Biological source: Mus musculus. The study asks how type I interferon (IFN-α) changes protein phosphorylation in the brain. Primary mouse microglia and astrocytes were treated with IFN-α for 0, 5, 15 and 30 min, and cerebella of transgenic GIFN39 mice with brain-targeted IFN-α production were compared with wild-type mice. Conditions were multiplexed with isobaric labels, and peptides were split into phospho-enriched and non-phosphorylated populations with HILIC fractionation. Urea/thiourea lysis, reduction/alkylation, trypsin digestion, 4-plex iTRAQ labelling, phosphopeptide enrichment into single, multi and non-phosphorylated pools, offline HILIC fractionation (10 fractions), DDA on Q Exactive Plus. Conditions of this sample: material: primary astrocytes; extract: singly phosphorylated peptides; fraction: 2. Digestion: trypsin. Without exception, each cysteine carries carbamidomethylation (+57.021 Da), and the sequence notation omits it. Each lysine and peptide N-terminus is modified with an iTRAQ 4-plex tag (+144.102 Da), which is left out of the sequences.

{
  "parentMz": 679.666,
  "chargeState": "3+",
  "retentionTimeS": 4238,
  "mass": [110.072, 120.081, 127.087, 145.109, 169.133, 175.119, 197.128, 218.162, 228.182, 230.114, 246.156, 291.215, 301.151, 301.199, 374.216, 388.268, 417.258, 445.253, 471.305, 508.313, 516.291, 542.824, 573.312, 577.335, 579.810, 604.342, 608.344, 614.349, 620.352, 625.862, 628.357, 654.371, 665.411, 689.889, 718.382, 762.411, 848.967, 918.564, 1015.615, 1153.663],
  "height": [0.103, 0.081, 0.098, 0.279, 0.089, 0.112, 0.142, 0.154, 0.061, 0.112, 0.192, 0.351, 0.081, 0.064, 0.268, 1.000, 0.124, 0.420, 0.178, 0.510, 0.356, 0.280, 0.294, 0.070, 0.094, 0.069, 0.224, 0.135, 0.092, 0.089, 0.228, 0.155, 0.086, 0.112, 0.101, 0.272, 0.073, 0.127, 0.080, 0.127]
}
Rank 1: TQAAGPSS[+79.9663]PPRPPT[+79.9663]PK [85%] / TQAAGPS[+79.9663]SPPRPPT[+79.9663]PK [15%]
The fragments leave the site open.
Modified residues: phosphorylation on S8 and phosphorylation on T14
Calculated mass: 2035.9737 Da
From protein: DNA repair protein XRCC1 (Xrcc1, Q60596)
Protein positions: 439-454
Taxon: Mus musculus
Order not shown by the fragments: P6-T14
Peak identities (first sequence): y2 (388.268); y8-H3PO4^2 (508.313); b3 (445.253); b4 (516.291); y1 (291.215); b5 (573.312); cleaved tag (145.109); b2 (374.216); b1 (246.156); y3-H3PO4 (471.305); a1 (218.162); y7-H3PO4 (918.564); a3 (417.258); y5-H3PO4 (665.411); y8-H3PO4 (1015.615)